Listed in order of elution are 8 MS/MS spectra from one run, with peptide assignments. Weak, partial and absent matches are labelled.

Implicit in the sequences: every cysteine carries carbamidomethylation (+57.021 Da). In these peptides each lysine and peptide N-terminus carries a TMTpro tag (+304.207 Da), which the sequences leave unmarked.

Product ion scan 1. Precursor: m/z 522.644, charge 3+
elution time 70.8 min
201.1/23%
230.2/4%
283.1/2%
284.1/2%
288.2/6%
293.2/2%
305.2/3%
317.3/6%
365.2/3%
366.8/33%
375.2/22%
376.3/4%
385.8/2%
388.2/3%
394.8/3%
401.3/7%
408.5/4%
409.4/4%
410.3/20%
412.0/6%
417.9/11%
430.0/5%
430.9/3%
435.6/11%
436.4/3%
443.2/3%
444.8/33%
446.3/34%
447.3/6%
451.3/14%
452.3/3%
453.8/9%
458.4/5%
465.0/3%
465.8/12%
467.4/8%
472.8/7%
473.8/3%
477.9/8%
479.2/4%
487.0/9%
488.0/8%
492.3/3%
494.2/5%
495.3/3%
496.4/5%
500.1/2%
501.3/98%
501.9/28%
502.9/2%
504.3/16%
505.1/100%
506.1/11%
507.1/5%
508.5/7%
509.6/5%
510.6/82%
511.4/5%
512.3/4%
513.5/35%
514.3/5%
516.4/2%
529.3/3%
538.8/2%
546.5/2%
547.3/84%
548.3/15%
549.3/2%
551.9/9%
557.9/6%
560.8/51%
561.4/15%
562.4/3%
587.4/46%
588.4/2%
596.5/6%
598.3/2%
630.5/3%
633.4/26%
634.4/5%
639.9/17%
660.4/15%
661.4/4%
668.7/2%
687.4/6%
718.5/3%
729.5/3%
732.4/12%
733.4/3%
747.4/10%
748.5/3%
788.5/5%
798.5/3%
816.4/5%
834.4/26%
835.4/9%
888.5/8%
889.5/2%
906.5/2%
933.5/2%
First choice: SQIVSSITASLR, 99%
Formula: C61[13C]7H121N17[15N]2O22
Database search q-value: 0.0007
Fragment annotation:
m/z 288.2: y2
m/z 375.2: y3
m/z 446.3: y4
m/z 547.3: y5
m/z 660.4: y6
m/z 747.4: y7
m/z 834.4: y8
m/z 417.9: y8 2+
m/z 933.5: y9
m/z 467.4: y9 2+
m/z 633.4: b3
m/z 732.4: b4
m/z 366.8: b4 2+
m/z 410.3: b5 2+
m/z 906.5: b6
m/z 453.8: b6 2+
m/z 510.6: b7 2+
m/z 560.8: b8 2+
m/z 639.9: b10 2+
m/z 444.8: b6-H2O 2+
m/z 501.3: b7-H2O 2+
m/z 551.9: b8-H2O 2+
m/z 587.4: b9-H2O 2+
m/z 492.3: a2
m/z 376.3: y3 isotope
m/z 447.3: y4 isotope
m/z 548.3: y5 isotope
m/z 634.4: b3 isotope
m/z 661.4: y6 isotope
m/z 733.4: b4 isotope
m/z 748.5: y7 isotope
m/z 835.4: y8 isotope

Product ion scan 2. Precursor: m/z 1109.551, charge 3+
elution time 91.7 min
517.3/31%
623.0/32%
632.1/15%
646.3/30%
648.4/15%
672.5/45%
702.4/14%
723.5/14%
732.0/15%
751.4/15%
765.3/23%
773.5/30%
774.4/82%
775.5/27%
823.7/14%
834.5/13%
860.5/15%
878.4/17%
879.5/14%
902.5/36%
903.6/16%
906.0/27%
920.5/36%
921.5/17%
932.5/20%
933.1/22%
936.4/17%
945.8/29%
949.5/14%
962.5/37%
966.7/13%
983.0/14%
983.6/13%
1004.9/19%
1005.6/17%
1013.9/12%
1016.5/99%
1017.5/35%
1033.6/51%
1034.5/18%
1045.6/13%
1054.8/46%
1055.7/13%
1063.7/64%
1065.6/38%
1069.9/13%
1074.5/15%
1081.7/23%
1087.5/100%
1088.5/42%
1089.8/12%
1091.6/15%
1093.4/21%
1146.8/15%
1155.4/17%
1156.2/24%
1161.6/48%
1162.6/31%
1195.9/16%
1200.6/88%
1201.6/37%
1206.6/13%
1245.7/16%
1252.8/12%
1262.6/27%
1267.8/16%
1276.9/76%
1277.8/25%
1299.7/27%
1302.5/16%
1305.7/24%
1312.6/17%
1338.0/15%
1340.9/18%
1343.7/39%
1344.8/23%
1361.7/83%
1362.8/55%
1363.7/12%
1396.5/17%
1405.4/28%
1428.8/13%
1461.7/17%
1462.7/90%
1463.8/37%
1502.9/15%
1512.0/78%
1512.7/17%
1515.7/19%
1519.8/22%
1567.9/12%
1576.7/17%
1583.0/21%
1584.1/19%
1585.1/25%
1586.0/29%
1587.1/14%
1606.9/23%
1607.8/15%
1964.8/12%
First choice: SYFAFLQTVTGSGM(+15.99)SEVIANQGAENVER via the M+1 peak, 99%
Formula: C138[13C]7H226N36[15N]2O49S
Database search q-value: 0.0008
Protein match: Exportin-T (XPOT, O43592)
Protein's organism: Homo sapiens
Fragment annotation:
m/z 517.3: y4
m/z 646.3: y5
m/z 774.4: y7
m/z 902.5: y8
m/z 1016.5: y9
m/z 1087.5: y10
m/z 1200.6: y11
m/z 1299.7: y12
m/z 1428.8: y13
m/z 1515.7: y14
m/z 860.5: y16 2+
m/z 932.5: y18 2+
m/z 1964.8: y19
m/z 983.0: y19 2+
m/z 1312.6: y25 2+
m/z 702.4: b3
m/z 773.5: b4
m/z 920.5: b5
m/z 1033.6: b6
m/z 1161.6: b7
m/z 1262.6: b8
m/z 1361.7: b9
m/z 1519.8: b11
m/z 1606.9: b12
m/z 906.0: b14 2+
m/z 949.5: b15 2+
m/z 1063.7: b17 2+
m/z 1340.9: b23 2+
m/z 1405.4: b24 2+
m/z 1512.0: b26 2+
m/z 1245.7: b8-NH3
m/z 1343.7: b9-H2O
m/z 1054.8: b17-H2O 2+
m/z 1267.8: b21-H2O 2+
m/z 1276.9: b21 2+ or y24 2+
m/z 1462.7: b25 2+ or b10
m/z 1502.9: b26-H2O 2+ or b11-NH3
m/z 775.5: y7 isotope
m/z 903.6: y8 isotope
m/z 921.5: b5 isotope
m/z 1017.5: y9 isotope
m/z 1034.5: b6 isotope
m/z 1088.5: y10 isotope
m/z 1162.6: b7 isotope
m/z 1201.6: y11 isotope
m/z 1362.8: b9 isotope
m/z 1607.8: b12 isotope

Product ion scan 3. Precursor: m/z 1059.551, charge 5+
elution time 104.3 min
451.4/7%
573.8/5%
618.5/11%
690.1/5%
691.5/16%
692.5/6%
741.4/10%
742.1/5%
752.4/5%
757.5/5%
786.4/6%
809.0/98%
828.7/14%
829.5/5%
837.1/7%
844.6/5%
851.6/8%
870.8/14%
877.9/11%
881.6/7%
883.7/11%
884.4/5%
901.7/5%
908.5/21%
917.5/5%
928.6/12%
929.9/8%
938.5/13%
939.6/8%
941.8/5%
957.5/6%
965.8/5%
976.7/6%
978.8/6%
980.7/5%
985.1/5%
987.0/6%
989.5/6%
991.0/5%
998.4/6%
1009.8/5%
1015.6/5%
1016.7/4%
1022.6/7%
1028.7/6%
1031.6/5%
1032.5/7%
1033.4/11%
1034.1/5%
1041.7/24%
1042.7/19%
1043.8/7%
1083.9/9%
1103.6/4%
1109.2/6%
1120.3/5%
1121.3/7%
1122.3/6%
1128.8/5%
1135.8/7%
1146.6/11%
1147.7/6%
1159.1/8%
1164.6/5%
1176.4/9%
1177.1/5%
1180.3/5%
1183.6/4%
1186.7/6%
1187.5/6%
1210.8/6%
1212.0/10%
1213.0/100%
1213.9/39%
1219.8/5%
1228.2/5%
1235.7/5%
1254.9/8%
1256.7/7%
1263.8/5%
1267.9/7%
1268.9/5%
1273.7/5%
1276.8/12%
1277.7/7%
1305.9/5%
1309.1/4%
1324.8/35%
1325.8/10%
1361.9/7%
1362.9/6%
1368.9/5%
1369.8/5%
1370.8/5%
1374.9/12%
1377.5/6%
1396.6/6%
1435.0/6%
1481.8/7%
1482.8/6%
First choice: LGDNAYPFTLQMVTNLPCSVTLQPGPEDAGKPCGIDFEVK via the M+2 peak, 75%; LGDNAYPFTLQMVTN(+0.98)LPCSVTLQPGPEDAGKPCGIDFEVK via the M+1 peak, 5%
A deamidated peptide is hard to tell from a heavier isotope of the unmodified one.
Fragment annotation for the first candidate:
m/z 451.4: y1
m/z 1276.8: y18 2+
m/z 1146.6: y26 3+
m/z 938.5: b6
m/z 828.7: b12 2+
m/z 877.9: b13 2+
m/z 928.6: b14 2+
m/z 1374.9: y20-H2O 2+
m/z 1213.0: y28 3+ or y17 2+
m/z 939.6: b6 isotope

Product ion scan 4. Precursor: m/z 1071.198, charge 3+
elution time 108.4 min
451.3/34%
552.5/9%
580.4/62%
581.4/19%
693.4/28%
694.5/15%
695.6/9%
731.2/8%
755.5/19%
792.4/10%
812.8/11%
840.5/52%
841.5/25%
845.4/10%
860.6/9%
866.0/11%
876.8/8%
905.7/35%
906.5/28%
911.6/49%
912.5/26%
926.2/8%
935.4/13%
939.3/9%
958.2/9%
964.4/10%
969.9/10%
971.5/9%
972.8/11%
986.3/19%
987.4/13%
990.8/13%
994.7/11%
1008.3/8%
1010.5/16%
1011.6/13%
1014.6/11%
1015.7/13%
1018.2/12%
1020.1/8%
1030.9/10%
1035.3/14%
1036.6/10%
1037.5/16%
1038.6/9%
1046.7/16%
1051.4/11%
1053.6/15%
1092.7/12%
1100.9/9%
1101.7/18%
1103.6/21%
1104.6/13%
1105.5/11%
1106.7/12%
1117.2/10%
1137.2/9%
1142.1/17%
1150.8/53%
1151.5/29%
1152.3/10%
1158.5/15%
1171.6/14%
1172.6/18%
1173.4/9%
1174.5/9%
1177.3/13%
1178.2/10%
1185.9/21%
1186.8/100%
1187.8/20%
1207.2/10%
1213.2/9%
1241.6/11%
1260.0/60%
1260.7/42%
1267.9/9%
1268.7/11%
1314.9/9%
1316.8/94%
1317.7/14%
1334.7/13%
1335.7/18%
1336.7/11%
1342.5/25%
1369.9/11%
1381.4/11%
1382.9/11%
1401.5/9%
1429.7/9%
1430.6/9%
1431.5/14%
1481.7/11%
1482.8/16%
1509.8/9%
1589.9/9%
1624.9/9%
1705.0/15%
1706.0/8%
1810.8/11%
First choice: LMTGEDGYYFTN(+0.98)LCCAVAFIEK, 85%; LMTGEDGYYFTNLCCAVAFIEK via the M+1 peak, 5%
A deamidated peptide is hard to tell from a heavier isotope of the unmodified one.
Formula: C132[13C]14H221N27[15N]4O43S3
Protein match: Rab5 GDP/GTP exchange factor (RABGEF1, Q9UJ41)
Protein's organism: Homo sapiens
Fragment annotation for the first candidate:
m/z 451.3: y1
m/z 580.4: y2
m/z 693.4: y3
m/z 840.5: y4
m/z 911.6: y5
m/z 1010.5: y6
m/z 1241.6: y8
m/z 866.0: y12 2+
m/z 1171.6: b8
m/z 1481.7: b10
m/z 1810.8: b13
m/z 905.7: b13 2+
m/z 1101.7: b16 2+
m/z 1150.8: b17 2+
m/z 1186.8: b18 2+
m/z 1260.0: b19 2+
m/z 1316.8: b20 2+
m/z 1381.4: b21 2+
m/z 581.4: y2 isotope
m/z 694.5: y3 isotope
m/z 841.5: y4 isotope
m/z 912.5: y5 isotope
m/z 1011.6: y6 isotope

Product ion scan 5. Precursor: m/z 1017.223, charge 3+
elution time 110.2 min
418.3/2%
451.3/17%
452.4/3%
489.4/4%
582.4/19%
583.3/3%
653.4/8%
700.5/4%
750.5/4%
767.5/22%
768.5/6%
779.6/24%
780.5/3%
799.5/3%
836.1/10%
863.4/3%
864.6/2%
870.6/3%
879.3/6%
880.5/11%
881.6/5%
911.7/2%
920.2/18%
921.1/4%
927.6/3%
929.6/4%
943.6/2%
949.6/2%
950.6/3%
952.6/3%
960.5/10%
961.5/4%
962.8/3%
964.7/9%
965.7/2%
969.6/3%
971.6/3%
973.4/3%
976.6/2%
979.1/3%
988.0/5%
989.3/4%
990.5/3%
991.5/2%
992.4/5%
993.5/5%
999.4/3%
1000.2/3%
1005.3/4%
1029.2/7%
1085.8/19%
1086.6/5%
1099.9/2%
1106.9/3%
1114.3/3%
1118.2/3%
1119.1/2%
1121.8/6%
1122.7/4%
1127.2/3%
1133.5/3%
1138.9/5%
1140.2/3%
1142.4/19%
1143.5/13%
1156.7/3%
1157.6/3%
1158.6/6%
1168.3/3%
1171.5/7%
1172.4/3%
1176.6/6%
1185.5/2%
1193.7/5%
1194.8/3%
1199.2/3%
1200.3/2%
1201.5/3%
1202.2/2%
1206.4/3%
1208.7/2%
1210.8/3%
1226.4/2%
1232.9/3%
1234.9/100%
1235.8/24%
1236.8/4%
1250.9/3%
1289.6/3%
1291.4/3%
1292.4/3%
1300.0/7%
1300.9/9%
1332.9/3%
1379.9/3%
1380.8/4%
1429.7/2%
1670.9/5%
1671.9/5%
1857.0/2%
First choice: LAPAN(+0.98)GMPTGENVISVAELINAMK, 85%
Formula: C121[13C]14H227N29[15N]4O41S2
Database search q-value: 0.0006
Protein match: Mitochondrial proton/calcium exchanger protein (LETM1, O95202)
Protein's organism: Homo sapiens
Fragment annotation:
m/z 451.3: y1
m/z 582.4: y2
m/z 653.4: y3
m/z 767.5: y4
m/z 880.5: y5
m/z 1193.7: y8
m/z 1379.9: y10
m/z 418.3: b1
m/z 489.4: b2
m/z 960.5: b7
m/z 1158.6: b9
m/z 779.6: b13 2+
m/z 1670.9: b14
m/z 836.1: b14 2+
m/z 1857.0: b16
m/z 964.7: b17 2+
m/z 1085.8: b19 2+
m/z 1142.4: b20 2+
m/z 1199.2: b21 2+
m/z 1234.9: b22 2+
m/z 750.5: y4-NH3
m/z 976.6: y6-NH3
m/z 1176.6: y8-NH3
m/z 920.2: b16-H2O 2+
m/z 452.4: y1 isotope
m/z 583.3: y2 isotope
m/z 768.5: y4 isotope
m/z 881.6: y5 isotope
m/z 961.5: b7 isotope
m/z 1194.8: y8 isotope
m/z 1671.9: b14 isotope

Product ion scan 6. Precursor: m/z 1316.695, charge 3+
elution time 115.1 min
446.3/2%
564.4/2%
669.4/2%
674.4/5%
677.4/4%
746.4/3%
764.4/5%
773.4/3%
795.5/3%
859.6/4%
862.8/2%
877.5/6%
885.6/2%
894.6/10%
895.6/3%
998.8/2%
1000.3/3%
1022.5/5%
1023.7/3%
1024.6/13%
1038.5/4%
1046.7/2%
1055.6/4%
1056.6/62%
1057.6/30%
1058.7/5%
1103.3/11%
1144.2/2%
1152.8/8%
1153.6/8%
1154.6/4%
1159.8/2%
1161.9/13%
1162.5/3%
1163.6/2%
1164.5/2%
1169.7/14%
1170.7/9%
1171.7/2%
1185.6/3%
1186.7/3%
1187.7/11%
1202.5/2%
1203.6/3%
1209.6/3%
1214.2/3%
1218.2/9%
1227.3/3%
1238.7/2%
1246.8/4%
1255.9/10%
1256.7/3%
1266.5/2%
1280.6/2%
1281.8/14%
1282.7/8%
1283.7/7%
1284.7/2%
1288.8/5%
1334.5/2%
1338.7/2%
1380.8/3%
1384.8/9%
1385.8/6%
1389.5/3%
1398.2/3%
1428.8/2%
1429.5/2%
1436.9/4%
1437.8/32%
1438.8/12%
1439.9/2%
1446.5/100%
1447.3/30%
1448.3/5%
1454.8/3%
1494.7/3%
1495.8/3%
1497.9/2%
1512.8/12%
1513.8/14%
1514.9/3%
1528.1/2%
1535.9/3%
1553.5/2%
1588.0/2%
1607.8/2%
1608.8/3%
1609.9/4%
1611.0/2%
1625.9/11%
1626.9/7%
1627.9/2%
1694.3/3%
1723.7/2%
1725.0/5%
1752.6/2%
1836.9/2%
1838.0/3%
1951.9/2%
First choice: TEFLVQMQGVGNNNDGTLVLGATNIPWVLDSAIR via the M+1 peak, 95%
Formula: C168[13C]7H281N45[15N]2O54S
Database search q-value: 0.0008
Protein match: Vacuolar protein sorting-associated protein 4A (VPS4A, Q9UN37)
Protein's organism: Homo sapiens
Fragment annotation:
m/z 446.3: y4
m/z 674.4: y6
m/z 773.4: y7
m/z 1056.6: y9
m/z 1169.7: y10
m/z 1384.8: y12
m/z 1512.8: y14
m/z 1625.9: y15
m/z 1725.0: y16
m/z 1838.0: y17
m/z 998.8: y19 2+
m/z 1227.3: y23 2+
m/z 1255.9: y24 2+
m/z 795.5: b4
m/z 894.6: b5
m/z 1022.5: b6
m/z 1153.6: b7
m/z 1281.8: b8
m/z 1338.7: b9
m/z 1437.8: b10
m/z 1608.8: b12
m/z 1836.9: b14
m/z 1951.9: b15
m/z 1161.9: b19 2+
m/z 1446.5: b25 2+
m/z 1495.8: y14-NH3
m/z 1103.3: b18-H2O 2+
m/z 1218.2: b20 2+ or y23-H2O 2+
m/z 895.6: b5 isotope
m/z 1023.7: b6 isotope
m/z 1057.6: y9 isotope
m/z 1154.6: b7 isotope
m/z 1170.7: y10 isotope
m/z 1282.7: b8 isotope
m/z 1385.8: y12 isotope
m/z 1513.8: y14 isotope
m/z 1626.9: y15 isotope

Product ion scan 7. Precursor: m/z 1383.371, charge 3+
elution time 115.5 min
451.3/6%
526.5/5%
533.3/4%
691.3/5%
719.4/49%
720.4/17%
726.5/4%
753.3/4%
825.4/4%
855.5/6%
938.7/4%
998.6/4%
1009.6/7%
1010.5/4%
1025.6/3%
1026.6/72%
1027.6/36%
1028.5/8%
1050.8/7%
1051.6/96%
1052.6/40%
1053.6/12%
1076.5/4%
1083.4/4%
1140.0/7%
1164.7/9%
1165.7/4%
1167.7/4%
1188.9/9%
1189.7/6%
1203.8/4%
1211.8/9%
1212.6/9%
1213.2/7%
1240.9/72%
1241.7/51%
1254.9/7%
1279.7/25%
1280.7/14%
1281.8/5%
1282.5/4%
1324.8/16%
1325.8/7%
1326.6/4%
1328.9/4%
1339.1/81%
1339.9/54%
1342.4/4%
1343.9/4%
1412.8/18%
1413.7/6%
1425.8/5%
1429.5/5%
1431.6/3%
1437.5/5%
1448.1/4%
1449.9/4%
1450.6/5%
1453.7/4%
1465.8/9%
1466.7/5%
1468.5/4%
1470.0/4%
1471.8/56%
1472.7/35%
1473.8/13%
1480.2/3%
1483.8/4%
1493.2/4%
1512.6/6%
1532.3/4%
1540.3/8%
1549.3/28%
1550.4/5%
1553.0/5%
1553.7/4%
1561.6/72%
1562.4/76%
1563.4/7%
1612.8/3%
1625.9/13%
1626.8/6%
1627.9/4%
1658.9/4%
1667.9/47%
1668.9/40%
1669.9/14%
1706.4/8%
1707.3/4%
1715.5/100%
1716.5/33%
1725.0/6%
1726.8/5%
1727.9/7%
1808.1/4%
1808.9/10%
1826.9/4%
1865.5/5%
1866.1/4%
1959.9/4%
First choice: NNWPPLPSNFPVGPCFYQ(+0.98)DFSVDIPVEFQK, 75%; NNWPPLPSNFPVGPCFYQDFSVDIPVEFQK via the M+1 peak, 10%
A deamidated peptide is hard to tell from a heavier isotope of the unmodified one.
Protein match: Secretory carrier-associated membrane protein 1 (SCAMP1, O15126)
Protein's organism: Homo sapiens
Fragment annotation for the first candidate:
m/z 451.3: y1
m/z 726.5: y3
m/z 855.5: y4
m/z 1051.6: y6
m/z 526.5: y6 2+
m/z 1164.7: y7
m/z 1279.7: y8
m/z 1465.8: y10
m/z 1727.9: y12
m/z 1212.6: y17 2+
m/z 1240.9: y18 2+
m/z 1339.1: y20 2+
m/z 1412.8: y21 2+
m/z 1470.0: y22 2+
m/z 1561.6: y24 2+
m/z 1715.5: y27 2+
m/z 1865.5: y29 2+
m/z 533.3: b2
m/z 719.4: b3
m/z 1026.6: b6
m/z 1324.8: b9
m/z 1471.8: b10
m/z 1667.9: b12
m/z 1725.0: b13
m/z 1549.3: b24 2+
m/z 1706.4: y27-H2O 2+
m/z 1009.6: b6-NH3
m/z 1483.8: b23-H2O 2+
m/z 1540.3: b24-H2O 2+
m/z 691.3: a3
m/z 998.6: a6
m/z 720.4: b3 isotope
m/z 1027.6: b6 isotope
m/z 1052.6: y6 isotope
m/z 1165.7: y7 isotope
m/z 1280.7: y8 isotope
m/z 1325.8: b9 isotope
m/z 1466.7: y10 isotope
m/z 1472.7: b10 isotope
m/z 1668.9: b12 isotope

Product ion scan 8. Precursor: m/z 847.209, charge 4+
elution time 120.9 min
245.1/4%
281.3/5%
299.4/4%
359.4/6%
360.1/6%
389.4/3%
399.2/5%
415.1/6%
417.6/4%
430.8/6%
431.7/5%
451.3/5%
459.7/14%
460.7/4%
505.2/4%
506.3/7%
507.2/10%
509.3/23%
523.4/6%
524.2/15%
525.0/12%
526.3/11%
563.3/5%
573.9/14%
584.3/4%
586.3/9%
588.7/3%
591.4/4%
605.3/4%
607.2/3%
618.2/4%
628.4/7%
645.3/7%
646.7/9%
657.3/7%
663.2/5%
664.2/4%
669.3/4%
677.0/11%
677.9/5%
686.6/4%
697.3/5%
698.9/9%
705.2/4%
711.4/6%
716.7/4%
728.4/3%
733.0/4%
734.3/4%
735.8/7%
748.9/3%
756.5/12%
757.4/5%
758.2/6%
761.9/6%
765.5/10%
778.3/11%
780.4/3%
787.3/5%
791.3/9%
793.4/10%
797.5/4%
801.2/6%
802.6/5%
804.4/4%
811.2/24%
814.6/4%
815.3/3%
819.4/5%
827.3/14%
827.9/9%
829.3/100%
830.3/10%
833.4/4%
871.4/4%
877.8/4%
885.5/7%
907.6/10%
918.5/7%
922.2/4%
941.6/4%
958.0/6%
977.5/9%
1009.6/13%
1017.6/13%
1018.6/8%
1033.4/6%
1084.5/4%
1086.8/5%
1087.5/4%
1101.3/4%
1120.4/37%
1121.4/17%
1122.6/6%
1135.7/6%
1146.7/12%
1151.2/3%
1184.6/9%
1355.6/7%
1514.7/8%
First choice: AWDLAGVEPDITVPMSEALSIAQDIVALR via the M+1 peak, 90%
Formula: C145[13C]7H247N35[15N]2O47S
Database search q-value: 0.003
Protein match: Retinol-binding protein 3 (RBP3, P10745)
Protein's organism: Homo sapiens
Fragment annotation:
m/z 359.4: y3
m/z 686.6: y6
m/z 814.6: y7
m/z 885.5: y8
m/z 1120.4: y21 2+
m/z 1184.6: y22 2+
m/z 918.5: b6
m/z 1017.6: b7
m/z 509.3: b7 2+
m/z 1146.7: b8
m/z 573.9: b8 2+
m/z 1018.6: b7 isotope

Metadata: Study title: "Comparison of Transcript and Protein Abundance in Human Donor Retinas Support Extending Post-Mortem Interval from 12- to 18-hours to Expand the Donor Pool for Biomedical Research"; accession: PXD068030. Sample from Homo sapiens. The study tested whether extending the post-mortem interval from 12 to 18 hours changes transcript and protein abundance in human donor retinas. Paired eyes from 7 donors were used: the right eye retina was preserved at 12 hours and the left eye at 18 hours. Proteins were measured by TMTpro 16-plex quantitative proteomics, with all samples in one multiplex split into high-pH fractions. The sample: material: retina (macular punch inferior to fovea); mixed in multiplex: post-mortem interval 12 h and 18 h, 7 donors; fraction: high pH fraction 32% acetonitrile. Proteins were proteolysed with trypsin. Mass spectrometer: Orbitrap Eclipse. Fragmentation method: CID. Fragment masses are of low resolution, good to about 0.5 m/z.